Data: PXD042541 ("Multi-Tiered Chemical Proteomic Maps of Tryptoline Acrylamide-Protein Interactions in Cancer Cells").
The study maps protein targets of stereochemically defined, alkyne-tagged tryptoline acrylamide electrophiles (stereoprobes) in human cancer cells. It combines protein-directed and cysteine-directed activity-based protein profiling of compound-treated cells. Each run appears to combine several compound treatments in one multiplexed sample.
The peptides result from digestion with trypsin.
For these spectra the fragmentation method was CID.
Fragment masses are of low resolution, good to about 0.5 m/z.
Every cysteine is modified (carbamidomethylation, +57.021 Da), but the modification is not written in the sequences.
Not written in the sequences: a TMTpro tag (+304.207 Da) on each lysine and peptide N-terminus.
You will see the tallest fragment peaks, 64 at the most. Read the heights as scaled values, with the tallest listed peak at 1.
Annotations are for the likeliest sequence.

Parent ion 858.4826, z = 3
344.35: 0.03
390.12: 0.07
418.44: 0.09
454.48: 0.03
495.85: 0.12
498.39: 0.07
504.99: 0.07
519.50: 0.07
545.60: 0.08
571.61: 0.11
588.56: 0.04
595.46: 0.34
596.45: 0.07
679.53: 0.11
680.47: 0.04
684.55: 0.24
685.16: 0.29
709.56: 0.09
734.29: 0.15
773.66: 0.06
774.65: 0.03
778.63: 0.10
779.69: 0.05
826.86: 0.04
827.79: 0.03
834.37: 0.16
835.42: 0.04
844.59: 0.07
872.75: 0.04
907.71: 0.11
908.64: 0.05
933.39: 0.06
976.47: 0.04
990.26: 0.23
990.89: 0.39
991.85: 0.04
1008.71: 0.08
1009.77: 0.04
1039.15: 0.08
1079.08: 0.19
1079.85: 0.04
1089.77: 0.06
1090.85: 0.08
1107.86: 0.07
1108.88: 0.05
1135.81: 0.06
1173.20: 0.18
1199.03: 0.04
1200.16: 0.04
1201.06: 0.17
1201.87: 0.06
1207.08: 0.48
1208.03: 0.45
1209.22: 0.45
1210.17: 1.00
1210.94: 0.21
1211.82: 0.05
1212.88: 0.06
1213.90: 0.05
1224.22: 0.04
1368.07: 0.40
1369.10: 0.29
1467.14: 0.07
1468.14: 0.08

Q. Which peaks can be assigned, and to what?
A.
y4 498.39
y5 +P 595.46
y6 +N 709.56
y7^2+ +K 571.61
y9 +PE 1368.07
y9^2+ 684.55
y10 +V 1467.14
y10^2+ 734.29
y12^2+ +TV 834.37
b1 +I 418.44
b2 +T 519.50
b3 +C 679.53
b4 +V 778.63
b5 +E 907.71
b6 +T 1008.71
b7 +V 1107.86
b11^2+ 933.39
b12^2+ +N 990.26
b15^2+ +PPP 1135.81
b7-H2O 1089.77
y5 M+1 596.45
b3 M+1 680.47
b4 M+1 779.69
b5 M+1 908.64
b6 M+1 1009.77
b7 M+1 1108.88
y9 M+1 1369.10
y10 M+1 1468.14

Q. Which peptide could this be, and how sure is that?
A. ITCVETVVPEKNPPPER
Chance of being right: 0.99

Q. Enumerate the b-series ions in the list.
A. b1, b2, b3, b4, b5, b6, b7, b11, b12 and b15.

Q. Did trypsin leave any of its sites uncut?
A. The enzyme failed to cut after K11, giving a count of 1.

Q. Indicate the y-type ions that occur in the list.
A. y4, y5, y6, y7, y9, y10 and y12.

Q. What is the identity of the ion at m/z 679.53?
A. m/z: 679.53 | Ion: b3 | Description: the first 3 residues (ITC), charge 1+